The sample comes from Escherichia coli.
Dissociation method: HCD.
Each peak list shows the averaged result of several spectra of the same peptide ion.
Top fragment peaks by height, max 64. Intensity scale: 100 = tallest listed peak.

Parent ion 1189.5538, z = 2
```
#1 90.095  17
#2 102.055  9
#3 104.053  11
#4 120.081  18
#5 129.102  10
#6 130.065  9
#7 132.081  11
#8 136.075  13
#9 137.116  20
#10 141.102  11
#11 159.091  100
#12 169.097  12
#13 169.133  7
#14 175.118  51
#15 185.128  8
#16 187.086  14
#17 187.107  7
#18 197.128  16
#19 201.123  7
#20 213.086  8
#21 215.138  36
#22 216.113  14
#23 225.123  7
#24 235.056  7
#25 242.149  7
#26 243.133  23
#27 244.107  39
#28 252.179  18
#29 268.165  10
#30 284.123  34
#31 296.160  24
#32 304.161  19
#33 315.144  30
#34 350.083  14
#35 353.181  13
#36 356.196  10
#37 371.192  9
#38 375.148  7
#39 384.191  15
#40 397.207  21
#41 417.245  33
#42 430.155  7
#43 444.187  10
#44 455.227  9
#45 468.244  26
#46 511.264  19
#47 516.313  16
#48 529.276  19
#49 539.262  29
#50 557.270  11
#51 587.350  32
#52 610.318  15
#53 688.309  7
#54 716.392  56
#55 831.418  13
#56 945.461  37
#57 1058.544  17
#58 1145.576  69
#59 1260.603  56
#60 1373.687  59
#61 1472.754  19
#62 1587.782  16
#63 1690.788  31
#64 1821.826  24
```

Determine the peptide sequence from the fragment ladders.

The precursor sits at m/z 1189.5538 with charge 2+, so the neutral mass is 2377.093 Da.

Take water plus a proton (19.018) as the start and read the y series from the C-terminus:
y1 175.118: +156.100 = R
y2 304.161: +129.043 = E
y3 417.245: +113.084 = L/I
y4 516.313: +99.068 = V
y5 587.350: +71.037 = A
y6 716.392: +129.042 = E
y7 831.418: +115.026 = D
y8 945.461: +114.043 = N
y9 1058.544: +113.083 = L/I
y10 1145.576: +87.032 = S
y11 1260.603: +115.027 = D
y12 1373.687: +113.084 = L/I
y13 1472.754: +99.067 = V
y14 1587.782: +115.028 = D
y15 1690.788: +103.006 = C
y16 1821.826: +131.038 = M
Step from the final y ion to the whole peptide (MH+): 556.27 = a gap (residues unknown)

b series, N-terminal residue first, counted from a proton (1.007):
b2 243.133: +242.126 = a gap that fits E + L/I, or K + N (order open)
b ion 371.192: +128.059 = a gap that fits Q, or A + G (order open)
b ion 557.270: +186.078 = W
b ion 688.309: +131.039 = M

Putting the steps together: [gap 242.126][gap 128.059]WMCDVLDSLNDEAVLER. This is not a full sequence. Each L may be isoleucine.

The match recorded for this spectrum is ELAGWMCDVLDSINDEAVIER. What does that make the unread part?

- EL: calculated 242.127, observed 242.126
- AG: calculated 128.059, observed 128.059
Whole peptide: calculated 2377.093 Da, measured 2377.093.

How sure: 0.99
Identified fragments: {"102.055": "a(1)", "104.053": "M immonium", "159.091": "W immonium", "175.118": "y(1)", "185.128": "int. LA", "201.123": "int. SI", "215.138": "a(2)", "216.113": "int. GW-CO", "225.123": "b(2)-H2O", "235.056": "int. MC", "242.149": "int. LAG", "243.133": "b(2)", "244.107": "int. GW", "296.160": "b(3)-H2O", "304.161": "y(2)", "315.144": "int. AGW", "350.083": "int. MCD", "353.181": "b(4)-H2O", "371.192": "b(4)", "375.148": "int. GWM", "417.245": "y(3)", "430.155": "int. NDEA", "516.313": "y(4)", "529.276": "a(5)", "539.262": "b(5)-H2O", "557.270": "b(5)", "587.350": "y(5)", "688.309": "b(6)", "716.392": "y(6)", "831.418": "y(7)", "945.461": "y(8)", "1058.544": "y(9)", "1145.576": "y(10)", "1260.603": "y(11)", "1373.687": "y(12)", "1472.754": "y(13)", "1587.782": "y(14)", "1690.788": "y(15)", "1821.826": "y(16)"}